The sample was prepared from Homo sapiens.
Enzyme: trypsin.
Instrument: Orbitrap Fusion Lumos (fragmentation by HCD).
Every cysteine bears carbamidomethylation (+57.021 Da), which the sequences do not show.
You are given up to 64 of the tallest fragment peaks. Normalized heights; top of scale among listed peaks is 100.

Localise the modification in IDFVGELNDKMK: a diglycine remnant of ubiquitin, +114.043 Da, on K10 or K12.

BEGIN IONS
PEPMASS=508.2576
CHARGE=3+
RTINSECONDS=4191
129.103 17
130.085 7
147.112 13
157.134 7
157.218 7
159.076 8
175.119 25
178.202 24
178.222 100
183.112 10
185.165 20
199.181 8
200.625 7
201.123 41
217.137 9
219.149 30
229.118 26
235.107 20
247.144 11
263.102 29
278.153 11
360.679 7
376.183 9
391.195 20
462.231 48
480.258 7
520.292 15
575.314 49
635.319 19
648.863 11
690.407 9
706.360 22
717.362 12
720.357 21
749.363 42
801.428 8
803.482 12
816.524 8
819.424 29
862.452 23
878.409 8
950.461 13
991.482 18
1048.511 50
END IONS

The observation of y1 at 147.112 and y2 at 278.153 is consistent with K10 and inconsistent with K12. It is on K10, making the peptide IDFVGELNDK(+114.04)MK.

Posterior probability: 0.99
Matched peaks:
129.103: y1-H2O
130.085: y1-NH3
147.112: y1
201.123: a2
229.118: b2
278.153: y2
376.183: b3
520.292: y3
635.319: y4
749.363: y5
862.452: y6
991.482: y7
1048.511: y8
Probably mixed in: TDKVFEVMLATDR (3+, m/z 508.93): y1 175.119, y3 391.195, y4 462.231, y5 575.314, y6 706.360, b6 720.357, b7 819.424, b8 950.461